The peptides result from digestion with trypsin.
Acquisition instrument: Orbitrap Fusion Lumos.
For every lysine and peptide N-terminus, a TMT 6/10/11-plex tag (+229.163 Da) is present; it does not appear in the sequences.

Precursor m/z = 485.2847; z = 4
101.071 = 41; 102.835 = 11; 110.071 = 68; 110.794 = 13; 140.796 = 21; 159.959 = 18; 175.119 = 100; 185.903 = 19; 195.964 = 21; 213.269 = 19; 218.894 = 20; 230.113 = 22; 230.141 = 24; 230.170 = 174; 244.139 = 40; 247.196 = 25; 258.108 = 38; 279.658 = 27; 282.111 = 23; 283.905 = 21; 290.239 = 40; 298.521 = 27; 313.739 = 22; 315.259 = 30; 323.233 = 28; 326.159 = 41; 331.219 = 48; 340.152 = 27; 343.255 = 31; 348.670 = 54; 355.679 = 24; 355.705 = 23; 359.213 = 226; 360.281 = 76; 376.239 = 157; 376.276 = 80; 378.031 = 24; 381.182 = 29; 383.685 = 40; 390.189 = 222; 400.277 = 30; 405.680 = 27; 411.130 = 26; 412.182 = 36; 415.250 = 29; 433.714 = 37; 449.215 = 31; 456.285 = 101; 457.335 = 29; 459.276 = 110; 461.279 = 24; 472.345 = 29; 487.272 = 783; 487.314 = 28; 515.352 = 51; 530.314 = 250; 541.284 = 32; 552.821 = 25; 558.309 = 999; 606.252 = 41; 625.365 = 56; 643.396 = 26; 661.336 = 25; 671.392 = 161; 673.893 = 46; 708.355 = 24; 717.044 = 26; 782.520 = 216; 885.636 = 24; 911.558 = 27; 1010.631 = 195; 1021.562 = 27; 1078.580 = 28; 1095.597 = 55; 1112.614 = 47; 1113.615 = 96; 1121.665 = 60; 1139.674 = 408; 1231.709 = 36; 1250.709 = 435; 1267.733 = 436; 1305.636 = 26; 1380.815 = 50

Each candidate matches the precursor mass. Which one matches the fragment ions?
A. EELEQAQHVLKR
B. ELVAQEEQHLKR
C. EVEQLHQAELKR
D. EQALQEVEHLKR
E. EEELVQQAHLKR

D.

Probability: 99%
Peak assignments: imm(Q) at 101.071, imm(H) at 110.071, y1 at 175.119, internal QE-CO at 230.113, tag ion at 230.170, internal QE at 258.108, y3++ at 323.233, a1 at 331.219, b1 at 359.213, y5++ at 456.285, a2 at 459.276, b2 at 487.272, y2-NH3 at 515.352, a3 at 530.314, b3-NH3 at 541.284, b3 at 558.309, y8-H2O++ at 625.365, a4 at 643.396, b4 at 671.392, y4 at 782.520, y5 at 911.558, y6 at 1010.631, y7-H2O at 1121.665, y7 at 1139.674, y8-NH3 at 1250.709, y8 at 1267.733, y9 at 1380.815